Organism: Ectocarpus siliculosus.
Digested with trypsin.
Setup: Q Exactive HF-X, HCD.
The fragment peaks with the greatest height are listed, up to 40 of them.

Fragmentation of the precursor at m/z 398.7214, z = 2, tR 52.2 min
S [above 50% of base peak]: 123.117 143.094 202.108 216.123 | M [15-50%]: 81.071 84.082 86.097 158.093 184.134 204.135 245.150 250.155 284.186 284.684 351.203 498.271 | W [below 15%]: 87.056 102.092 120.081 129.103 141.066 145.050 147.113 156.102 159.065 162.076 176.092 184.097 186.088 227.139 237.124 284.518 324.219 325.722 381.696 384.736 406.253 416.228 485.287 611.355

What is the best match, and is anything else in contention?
{"NALFFGK": "99%"}

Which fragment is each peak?
imm. K-NH3 = 84.082; imm. L/I = 86.097; a1+ = 87.056; imm. F = 120.081; y1-H2O+ = 129.103; y1+ = 147.113; a2+ = 158.093; b2+ = 186.088; y2+ = 204.135; y3+ = 351.203; y4+ = 498.271; y5+ = 611.355

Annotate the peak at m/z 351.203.
m/z 351.203 is due to y3+, that is, the last 3 residues (FGK), charge 1+.